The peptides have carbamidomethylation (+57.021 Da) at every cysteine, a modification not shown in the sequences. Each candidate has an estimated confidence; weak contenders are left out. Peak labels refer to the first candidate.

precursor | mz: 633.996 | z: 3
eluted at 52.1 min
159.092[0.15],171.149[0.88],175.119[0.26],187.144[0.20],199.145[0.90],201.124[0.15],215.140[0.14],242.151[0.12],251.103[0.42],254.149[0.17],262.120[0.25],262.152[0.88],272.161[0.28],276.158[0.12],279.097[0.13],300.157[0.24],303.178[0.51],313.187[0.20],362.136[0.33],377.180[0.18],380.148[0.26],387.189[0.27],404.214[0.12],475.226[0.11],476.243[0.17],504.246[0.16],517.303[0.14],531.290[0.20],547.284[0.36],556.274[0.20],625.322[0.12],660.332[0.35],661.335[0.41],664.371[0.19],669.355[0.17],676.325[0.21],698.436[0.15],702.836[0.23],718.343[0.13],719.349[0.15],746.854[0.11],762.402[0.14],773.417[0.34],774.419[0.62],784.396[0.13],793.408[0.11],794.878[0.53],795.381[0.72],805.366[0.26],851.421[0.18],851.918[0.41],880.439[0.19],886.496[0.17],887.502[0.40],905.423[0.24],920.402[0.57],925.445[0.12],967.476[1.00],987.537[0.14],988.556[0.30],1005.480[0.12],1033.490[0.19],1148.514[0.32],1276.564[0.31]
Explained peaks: 171.149 a2, 175.119 y1, 199.145 b2, 262.152 y2, 300.157 int(EAV), 313.187 int(PSK), 377.180 y3, 476.243 y4, 547.284 y5, 556.274 int(PSKQD), 669.355 int(PSKQDI), 676.325 y6, 702.836 y12^2+, 762.402 b14^2+, 794.878 y14^2+, 795.381 y14^2+ isotope, 851.421 y15^2+, 920.402 y8, 1033.490 y9, 1148.514 y10, 1276.564 y11
ID: VVLPSKQDIEDEAVDSR 98%
Modifications: none
Molecular formula: C80H134N22O31
Calculated mass: 1898.9585 Da
Cleavages seen: 13 of 16
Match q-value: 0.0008
Stretches of unproven order: P4-S5, E10-D11

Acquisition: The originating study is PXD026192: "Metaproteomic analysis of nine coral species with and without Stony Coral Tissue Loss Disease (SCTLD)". The sample: organism: Diploria labyrinthiformis; material: coral nubbin (tissue with skeleton). Proteolysis: trypsin. The data come from Orbitrap Fusion Lumos.